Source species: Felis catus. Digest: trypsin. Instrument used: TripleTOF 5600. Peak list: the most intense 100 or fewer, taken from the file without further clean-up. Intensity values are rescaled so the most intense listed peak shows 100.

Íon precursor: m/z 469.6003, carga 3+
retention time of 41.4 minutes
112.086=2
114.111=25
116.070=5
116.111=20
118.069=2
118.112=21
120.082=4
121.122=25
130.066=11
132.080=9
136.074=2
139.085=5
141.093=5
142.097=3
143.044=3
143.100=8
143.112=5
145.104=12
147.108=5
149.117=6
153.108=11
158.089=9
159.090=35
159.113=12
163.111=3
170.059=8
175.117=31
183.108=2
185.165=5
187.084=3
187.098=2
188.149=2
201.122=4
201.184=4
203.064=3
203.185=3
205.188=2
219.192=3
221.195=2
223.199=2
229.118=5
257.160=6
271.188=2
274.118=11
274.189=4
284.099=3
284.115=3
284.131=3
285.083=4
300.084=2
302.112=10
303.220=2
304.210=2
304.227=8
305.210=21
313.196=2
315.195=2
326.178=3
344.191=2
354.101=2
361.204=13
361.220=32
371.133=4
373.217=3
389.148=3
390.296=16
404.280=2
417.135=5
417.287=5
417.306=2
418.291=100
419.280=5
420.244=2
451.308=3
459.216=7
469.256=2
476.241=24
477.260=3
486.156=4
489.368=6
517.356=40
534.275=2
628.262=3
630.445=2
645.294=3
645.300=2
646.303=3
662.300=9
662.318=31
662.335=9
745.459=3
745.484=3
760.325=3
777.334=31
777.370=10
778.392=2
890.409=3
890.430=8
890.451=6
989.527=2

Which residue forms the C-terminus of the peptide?
Arginine [R].

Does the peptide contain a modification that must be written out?
Yes, namely an iTRAQ 8-plex tag on the N-terminus.

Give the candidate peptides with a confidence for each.
[iTRAQ8plex]-LVLDWDSVR [secure, 99%]

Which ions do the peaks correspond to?
y1 +R 175.12; y2 +V 274.19; y3 +S 361.22; y4 +D 476.24; y5 +W 662.32; y6 +D 777.33; y7 +L 890.43; b1 +[iTRAQ8plex]-L 418.29; b2 +V 517.36; b3 +L 630.45; b4 +D 745.48; y1-NH3 158.09; y2-NH3 257.16; y3-NH3 344.19; y4-NH3 459.22; y5-NH3 645.30; y6-NH3 760.33; a1 390.30; a2 489.37; int(LD-CO) 201.12; int(DS) 203.06; int(LD) 229.12; int(DW-CO) 274.12; int(DW) 302.11; int(DWD) 417.14; imm. R-NH3 112.09; imm. W 159.09; tag ion 305.21; reporter ion 114.11; reporter ion 116.11; reporter ion 118.11; reporter ion 121.12

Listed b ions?
b1, b2, b3 and b4.

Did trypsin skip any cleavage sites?
The peptide contains none.

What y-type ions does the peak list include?
y1, y2, y3, y4, y5, y6 and y7.